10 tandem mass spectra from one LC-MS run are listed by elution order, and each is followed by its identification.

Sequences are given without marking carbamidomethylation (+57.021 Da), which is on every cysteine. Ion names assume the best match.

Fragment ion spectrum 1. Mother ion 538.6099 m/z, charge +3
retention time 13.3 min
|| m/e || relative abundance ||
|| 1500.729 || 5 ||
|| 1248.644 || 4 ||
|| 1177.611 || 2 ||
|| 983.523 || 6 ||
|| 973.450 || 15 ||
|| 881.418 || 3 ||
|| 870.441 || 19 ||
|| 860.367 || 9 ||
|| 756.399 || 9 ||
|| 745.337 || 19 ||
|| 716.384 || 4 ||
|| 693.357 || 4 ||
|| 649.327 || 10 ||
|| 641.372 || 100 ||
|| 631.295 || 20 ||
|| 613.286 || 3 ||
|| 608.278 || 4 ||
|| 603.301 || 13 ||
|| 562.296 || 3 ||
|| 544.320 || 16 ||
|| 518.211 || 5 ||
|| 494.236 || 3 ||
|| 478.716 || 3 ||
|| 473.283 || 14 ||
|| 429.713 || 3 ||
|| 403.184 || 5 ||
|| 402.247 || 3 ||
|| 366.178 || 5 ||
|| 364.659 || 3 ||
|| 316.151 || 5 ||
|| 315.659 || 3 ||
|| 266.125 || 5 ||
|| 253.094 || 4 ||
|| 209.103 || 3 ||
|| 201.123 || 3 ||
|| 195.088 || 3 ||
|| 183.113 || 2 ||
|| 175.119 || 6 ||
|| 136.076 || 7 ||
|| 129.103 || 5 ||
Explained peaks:
175.119 y1
195.088 internal-GH
201.123 a2
209.103 internal-HA
253.094 internal-DH
266.125 internal-HAG
316.151 b6^2
366.178 b3
402.247 y3
403.184 internal-HAGH
429.713 b8^2
473.283 y4
478.716 b9-NH3^2
494.236 b5
544.320 y5
603.301 a6
613.286 b6-H2O
631.295 b6
641.372 y6
693.357 y13^2
756.399 y7
870.441 y8
973.450 b9
983.523 y9
1177.611 y11
1248.644 y12
1500.729 y14
Likeliest peptide: IDHAGHINDPAAQVR
Confidence: 99%
Calculated mass: 1612.8070 Da | Backbone bonds with an ion: 13 of 14 | Protein: Alkaline phosphatase (SMACR_01952, A0A8S8ZLL2) | Residues: 349-363 | Neutral mass: 1612.808 Da

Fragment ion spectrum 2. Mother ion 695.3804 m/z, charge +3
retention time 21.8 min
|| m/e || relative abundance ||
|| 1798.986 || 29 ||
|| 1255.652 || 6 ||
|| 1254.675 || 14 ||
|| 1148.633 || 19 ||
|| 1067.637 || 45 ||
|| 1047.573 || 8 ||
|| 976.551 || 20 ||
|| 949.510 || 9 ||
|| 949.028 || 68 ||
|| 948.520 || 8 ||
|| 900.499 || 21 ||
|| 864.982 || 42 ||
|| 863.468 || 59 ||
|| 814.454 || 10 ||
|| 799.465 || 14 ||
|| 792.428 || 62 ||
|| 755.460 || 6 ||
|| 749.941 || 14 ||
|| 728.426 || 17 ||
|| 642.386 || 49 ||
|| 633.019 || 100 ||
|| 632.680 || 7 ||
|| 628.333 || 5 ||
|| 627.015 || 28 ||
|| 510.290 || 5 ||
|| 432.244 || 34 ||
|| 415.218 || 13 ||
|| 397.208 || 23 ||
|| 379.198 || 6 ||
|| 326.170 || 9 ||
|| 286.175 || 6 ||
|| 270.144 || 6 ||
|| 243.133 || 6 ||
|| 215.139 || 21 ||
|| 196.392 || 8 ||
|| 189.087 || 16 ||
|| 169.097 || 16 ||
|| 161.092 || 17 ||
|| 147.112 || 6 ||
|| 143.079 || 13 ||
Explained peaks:
147.112 y1
161.092 a2
189.087 b2
270.144 internal-TPA
415.218 y4-NH3
432.244 y4
632.680 y18^3
642.386 y6
755.460 y7
948.520 y18^2
1067.637 y10
1798.986 y17
Likeliest peptide: STPATESQSKPSKIPLPSTK
Confidence: 90%
Calculated mass: 2083.1161 Da | Backbone bonds with an ion: 7 of 19 | Protein: BTB domain-containing protein (SMACR_07310, A0A8S8ZHR1) | Residues: 1263-1282 | Neutral mass: 2083.119 Da
Further peaks fit a co-eluting peptide: EITALAPSSM[Oxidation]KVK, 2+, precursor 695.88. Ions: b2 243.133, y7 792.428, y8 863.468, y9 976.551, y11 1148.633

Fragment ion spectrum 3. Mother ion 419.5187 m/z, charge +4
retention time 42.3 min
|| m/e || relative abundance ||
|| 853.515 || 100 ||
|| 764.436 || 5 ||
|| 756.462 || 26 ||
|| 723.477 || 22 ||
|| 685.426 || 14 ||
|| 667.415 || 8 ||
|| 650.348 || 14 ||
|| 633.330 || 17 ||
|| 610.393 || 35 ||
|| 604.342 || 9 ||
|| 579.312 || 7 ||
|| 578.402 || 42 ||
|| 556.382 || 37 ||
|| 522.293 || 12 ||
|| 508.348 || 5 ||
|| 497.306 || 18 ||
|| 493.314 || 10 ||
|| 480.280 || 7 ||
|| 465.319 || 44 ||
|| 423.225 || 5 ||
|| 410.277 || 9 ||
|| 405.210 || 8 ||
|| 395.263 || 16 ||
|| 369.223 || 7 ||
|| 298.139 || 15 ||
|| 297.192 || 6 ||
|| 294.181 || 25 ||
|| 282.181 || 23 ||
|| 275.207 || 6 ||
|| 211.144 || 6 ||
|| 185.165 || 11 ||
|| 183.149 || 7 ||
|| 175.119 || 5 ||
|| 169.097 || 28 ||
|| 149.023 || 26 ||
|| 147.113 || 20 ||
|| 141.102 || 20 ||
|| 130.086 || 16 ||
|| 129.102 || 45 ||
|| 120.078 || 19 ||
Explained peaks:
129.102 y1-H2O
130.086 y1-NH3
141.102 internal-PA-CO
147.113 y1
169.097 internal-PA
183.149 internal-PI-CO
211.144 internal-PI
275.207 y2
282.181 internal-PIA
298.139 internal-PAE
395.263 internal-PIAI
410.277 internal-KPIA
480.280 b5-NH3
497.306 b5
508.348 internal-PIAII
556.382 y5
579.312 internal-PAEPAL
610.393 b6
667.415 y6-H2O
685.426 y6
723.477 b7
756.462 y7
853.515 y8
Likeliest peptide: SKPIAIIVPAEPALKK
Confidence: 99%
Calculated mass: 1674.0444 Da | Backbone bonds with an ion: 9 of 15 | Protein: AMP-dependent synthetase/ligase domain-containing protein (SMACR_01764, A0A8S9A0U6) | Residues: 603-618 | Neutral mass: 1674.046 Da

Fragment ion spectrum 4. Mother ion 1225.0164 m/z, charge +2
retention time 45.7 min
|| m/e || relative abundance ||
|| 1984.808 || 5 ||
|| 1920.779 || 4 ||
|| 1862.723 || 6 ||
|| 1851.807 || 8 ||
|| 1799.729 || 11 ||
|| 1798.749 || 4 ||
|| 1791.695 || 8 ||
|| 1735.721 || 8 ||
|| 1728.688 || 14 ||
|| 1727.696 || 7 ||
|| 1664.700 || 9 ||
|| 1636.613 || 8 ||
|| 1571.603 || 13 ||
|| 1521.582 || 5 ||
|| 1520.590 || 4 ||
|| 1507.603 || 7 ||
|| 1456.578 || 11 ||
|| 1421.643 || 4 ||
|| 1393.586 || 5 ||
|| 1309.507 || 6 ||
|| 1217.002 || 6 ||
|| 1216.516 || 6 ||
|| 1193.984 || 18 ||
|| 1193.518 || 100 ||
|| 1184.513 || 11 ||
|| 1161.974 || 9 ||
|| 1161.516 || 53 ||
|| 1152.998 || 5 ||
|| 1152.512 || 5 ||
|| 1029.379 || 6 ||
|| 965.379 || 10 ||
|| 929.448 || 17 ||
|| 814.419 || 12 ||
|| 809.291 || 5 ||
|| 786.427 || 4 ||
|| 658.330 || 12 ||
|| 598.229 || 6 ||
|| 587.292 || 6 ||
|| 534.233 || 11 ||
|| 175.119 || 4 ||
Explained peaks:
175.119 y1
534.233 y4-CH4SO
587.292 b5
598.229 y4
658.330 b6
786.427 a8
809.291 y6-CH4SO
814.419 b8
929.448 b9
965.379 y8-CH4SO
1029.379 y8
1309.507 y11-CH4SO
1456.578 y12-CH4SO
1520.590 y12
1521.582 y12+i
1571.603 y13-CH4SO
1727.696 y15-CH4SO
1728.688 y15-CH4SO+i
1791.695 y15
1851.807 b17
1862.723 y16
1984.808 y17-CH4SO
Likeliest peptide: KGNTWAGVDFTNEGVCDM[Oxidation]M[Oxidation]ER
Confidence: 90%
Calculated mass: 2448.0144 Da | Backbone bonds with an ion: 7 of 20 | Protein: T-complex protein 1 subunit eta (SMACR_06061, A0A8S8ZLD2) | Residues: 473-493 | Neutral mass: 2448.018 Da

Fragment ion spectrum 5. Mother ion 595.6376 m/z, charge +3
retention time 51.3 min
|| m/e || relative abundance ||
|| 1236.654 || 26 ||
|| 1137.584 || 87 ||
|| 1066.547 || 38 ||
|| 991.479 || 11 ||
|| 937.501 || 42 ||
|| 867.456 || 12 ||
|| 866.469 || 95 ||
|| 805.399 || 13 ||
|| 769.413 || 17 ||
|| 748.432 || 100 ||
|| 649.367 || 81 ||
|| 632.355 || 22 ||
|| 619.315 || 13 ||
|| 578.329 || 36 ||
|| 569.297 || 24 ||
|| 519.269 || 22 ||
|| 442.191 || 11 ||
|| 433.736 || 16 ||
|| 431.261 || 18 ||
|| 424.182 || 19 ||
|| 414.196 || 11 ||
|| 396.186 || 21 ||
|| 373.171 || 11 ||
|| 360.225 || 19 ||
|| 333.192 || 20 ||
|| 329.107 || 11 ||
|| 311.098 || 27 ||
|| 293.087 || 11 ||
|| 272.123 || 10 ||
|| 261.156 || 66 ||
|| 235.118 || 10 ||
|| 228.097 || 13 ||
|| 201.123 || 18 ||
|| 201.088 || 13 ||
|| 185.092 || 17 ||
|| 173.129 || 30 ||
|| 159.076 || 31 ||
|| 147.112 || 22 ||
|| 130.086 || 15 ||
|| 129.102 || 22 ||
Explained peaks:
129.102 y1-H2O
130.086 y1-NH3
147.112 y1
159.076 b2
173.129 internal-TV-CO
201.088 internal-AE
201.123 internal-TV
228.097 b3-H2O
235.118 internal-PH
272.123 internal-AEA
333.192 y2
433.736 y6^2
519.269 y3
569.297 y9^2
632.355 y4
769.413 y5
805.399 y14-NH3^2
866.469 y6
937.501 y7
1066.547 y8
1137.584 y9
1236.654 y10
Likeliest peptide: ASSTTTVAEAPHLWWK
Confidence: 99%
Calculated mass: 1783.8893 Da | Backbone bonds with an ion: 11 of 15 | Protein: DUF3669 domain-containing protein (SMACR_03379, A0A8S8ZSB2) | Residues: 136-151 | Neutral mass: 1783.891 Da

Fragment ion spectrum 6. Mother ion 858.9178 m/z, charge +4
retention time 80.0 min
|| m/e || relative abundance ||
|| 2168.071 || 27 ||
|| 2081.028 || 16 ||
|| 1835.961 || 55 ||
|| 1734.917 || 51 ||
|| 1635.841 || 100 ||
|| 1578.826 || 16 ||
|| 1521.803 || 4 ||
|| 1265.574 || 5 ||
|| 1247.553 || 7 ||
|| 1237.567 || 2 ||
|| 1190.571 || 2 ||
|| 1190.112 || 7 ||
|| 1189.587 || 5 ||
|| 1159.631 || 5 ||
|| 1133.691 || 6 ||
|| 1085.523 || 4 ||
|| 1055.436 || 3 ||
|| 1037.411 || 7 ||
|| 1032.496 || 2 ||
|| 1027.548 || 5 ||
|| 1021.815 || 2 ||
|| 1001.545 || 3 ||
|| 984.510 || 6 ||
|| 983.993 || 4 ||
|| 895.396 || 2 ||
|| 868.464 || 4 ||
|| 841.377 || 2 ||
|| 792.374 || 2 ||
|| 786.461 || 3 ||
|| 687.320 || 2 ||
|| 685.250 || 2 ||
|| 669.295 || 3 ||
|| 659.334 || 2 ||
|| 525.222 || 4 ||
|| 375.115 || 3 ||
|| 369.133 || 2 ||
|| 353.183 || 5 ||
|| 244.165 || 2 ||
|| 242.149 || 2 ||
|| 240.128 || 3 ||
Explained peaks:
242.149 internal-LQ
353.183 b3-H2O
369.133 internal-AHC
669.295 b6-H2O
687.320 b6
895.396 b8
983.993 y18^2
1027.548 y8-NH3
1032.496 y19-NH3^2
1037.411 b9-H2O
1055.436 b9
1189.587 y22^2
1247.553 b11-H2O
1265.574 b11
1521.803 y13
1578.826 y14
1635.841 y15
1734.917 y16
1835.961 y17
2081.028 y19
2168.071 y20
Likeliest peptide: ELQCGVAHCPISNMTVGGGFMAAPIREFLNR
Confidence: 90%
Calculated mass: 3431.6359 Da | Backbone bonds with an ion: 11 of 30 | Protein: Guanine deaminase (SMACR_08917, A0A8S8ZJU9) | Residues: 296-326 | Neutral mass: 3431.642 Da

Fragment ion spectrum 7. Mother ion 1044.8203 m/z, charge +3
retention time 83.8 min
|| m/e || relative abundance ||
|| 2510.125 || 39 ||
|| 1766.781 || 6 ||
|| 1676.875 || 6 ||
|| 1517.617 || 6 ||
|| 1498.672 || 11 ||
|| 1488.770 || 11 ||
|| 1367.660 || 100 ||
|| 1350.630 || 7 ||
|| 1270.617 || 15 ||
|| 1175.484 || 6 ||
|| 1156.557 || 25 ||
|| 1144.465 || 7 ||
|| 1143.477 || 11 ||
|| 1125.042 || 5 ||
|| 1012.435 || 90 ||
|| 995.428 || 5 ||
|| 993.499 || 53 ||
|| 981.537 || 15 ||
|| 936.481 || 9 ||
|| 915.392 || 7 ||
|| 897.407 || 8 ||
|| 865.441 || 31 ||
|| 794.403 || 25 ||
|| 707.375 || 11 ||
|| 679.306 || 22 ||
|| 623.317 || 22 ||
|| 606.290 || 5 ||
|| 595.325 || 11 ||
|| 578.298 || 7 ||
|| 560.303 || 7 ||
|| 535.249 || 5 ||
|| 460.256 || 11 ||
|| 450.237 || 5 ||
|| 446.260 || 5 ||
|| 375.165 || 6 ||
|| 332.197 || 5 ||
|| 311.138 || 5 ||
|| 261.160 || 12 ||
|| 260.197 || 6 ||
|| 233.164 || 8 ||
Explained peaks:
233.164 a2
260.197 y2
261.160 b2
332.197 b3
375.165 internal-PNY
446.260 y4
450.237 internal-PPGPT
460.256 b4
560.303 y5
595.325 a5
606.290 b5-NH3
623.317 b5
707.375 y6
794.403 y7
865.441 y8
936.481 y9
993.499 y10
1156.557 y11
1270.617 y12
1350.630 y13-NH3
1367.660 y13
2510.125 y24
Likeliest peptide: FLAQYPPGPTNDFADMPNYGAASFNGELK
Confidence: 99%
Calculated mass: 3131.4335 Da | Backbone bonds with an ion: 15 of 28 | Protein: Synaptobrevin homolog YKT6 (SMACR_00979, A0A8S8ZLT8) | Residues: 110-138 | Neutral mass: 3131.439 Da

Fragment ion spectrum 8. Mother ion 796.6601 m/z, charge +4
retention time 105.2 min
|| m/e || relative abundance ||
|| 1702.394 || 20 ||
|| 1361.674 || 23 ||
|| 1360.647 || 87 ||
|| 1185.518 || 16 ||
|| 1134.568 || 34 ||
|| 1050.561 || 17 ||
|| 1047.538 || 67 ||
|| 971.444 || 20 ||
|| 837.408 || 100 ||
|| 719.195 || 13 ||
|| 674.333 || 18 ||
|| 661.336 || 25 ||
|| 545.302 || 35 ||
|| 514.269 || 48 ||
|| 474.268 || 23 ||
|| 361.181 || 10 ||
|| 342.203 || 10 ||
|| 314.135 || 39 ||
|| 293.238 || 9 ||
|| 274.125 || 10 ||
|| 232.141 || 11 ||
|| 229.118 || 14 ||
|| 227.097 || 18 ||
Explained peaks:
229.118 internal-LD
232.141 y2
314.135 internal-PES
342.203 internal-LDL
361.181 y3
474.268 y4
545.302 y5
837.408 y7
971.444 b8
1047.538 y9
1134.568 y10
Likeliest peptide: TKAESYQYVDALDLILPESPIYEAIEGR
Confidence: 90%
Calculated mass: 3182.6023 Da | Backbone bonds with an ion: 8 of 27 | Protein: Uncharacterized protein (SMACR_08610, A0A8S8ZIB3) | Residues: 126-153 | Neutral mass: 3182.611 Da

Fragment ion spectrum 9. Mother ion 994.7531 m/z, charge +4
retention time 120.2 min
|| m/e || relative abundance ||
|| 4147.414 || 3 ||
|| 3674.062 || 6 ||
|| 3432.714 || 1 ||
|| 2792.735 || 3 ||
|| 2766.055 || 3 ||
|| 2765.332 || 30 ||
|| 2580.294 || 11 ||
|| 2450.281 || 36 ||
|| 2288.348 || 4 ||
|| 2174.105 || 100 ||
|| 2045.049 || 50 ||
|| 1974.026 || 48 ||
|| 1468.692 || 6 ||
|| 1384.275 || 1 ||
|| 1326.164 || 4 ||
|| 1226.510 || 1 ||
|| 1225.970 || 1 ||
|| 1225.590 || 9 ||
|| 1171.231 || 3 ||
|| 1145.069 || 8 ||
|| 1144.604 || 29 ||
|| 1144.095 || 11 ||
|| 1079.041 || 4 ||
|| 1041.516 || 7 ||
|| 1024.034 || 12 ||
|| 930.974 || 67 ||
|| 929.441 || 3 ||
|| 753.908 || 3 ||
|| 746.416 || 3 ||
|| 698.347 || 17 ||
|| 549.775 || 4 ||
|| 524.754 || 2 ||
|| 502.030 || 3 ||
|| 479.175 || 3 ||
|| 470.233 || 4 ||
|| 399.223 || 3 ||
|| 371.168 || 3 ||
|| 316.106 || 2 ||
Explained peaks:
371.168 b3
399.223 internal-LGID
470.233 b4
479.175 internal-DAEY
698.347 b6
746.416 y7
930.974 y16^2
1041.516 b9
1079.041 y19-NH3^2
1144.095 y20^2
1974.026 y17
2045.049 y18
2174.105 y19
2450.281 y21
2765.332 y24
Likeliest peptide: NQQVDITELGIDAEYLEALPEEFRDEVIAQAISTR
Confidence: 90%
Calculated mass: 3974.9749 Da | Backbone bonds with an ion: 12 of 34 | Protein: HECT-type E3 ubiquitin transferase (SMACR_06263, A0A8S8ZDN5) | Residues: 2872-2906 | Neutral mass: 3974.983 Da

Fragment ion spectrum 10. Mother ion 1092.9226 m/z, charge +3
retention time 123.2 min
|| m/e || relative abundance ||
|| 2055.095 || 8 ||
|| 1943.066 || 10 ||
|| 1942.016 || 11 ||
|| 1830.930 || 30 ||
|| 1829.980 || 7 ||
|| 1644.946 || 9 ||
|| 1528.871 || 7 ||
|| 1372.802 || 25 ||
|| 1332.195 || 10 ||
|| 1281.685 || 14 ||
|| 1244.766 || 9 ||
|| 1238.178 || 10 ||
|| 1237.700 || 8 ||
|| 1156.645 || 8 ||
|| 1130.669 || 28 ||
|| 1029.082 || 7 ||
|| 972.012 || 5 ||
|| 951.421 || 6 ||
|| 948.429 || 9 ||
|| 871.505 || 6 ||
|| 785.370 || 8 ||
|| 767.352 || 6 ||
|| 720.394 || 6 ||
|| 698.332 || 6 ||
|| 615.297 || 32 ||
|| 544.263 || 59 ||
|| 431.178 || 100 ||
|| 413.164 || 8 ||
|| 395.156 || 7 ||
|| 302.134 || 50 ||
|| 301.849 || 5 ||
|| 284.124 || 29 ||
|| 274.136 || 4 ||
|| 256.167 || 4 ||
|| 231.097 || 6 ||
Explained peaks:
231.097 b2
256.167 internal-AAL
274.136 a3
284.124 b3-H2O
302.134 b3
413.164 b4-H2O
431.178 b4
544.263 b5
615.297 b6
698.332 b7-H2O
785.370 b8-H2O
948.429 b9-H2O
1130.669 y10
1237.700 y23^2
1372.802 y12
1528.871 y14
1829.980 y17
1943.066 y18
Likeliest peptide: [Acetyl]-STAELATSYAALILADDGVEITADKIQTLIK
Confidence: 90%
Calculated mass: 3275.7388 Da | Backbone bonds with an ion: 11 of 30 | Protein: Large ribosomal subunit protein P1 (SMACR_05520, A0A8S8ZTY9) | Residues: 2-32 | Neutral mass: 3275.746 Da

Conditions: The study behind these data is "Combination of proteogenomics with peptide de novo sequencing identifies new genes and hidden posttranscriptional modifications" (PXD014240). The sample comes from Sordaria macrospora. Conditions of this sample: strain: R19027 (wild type); genotype: wild type; genome: PRJNA391581; material: mycelium; time: 7 days; medium: BMM liquid medium; method: trypsin digestion, pH 8. The protease used was trypsin.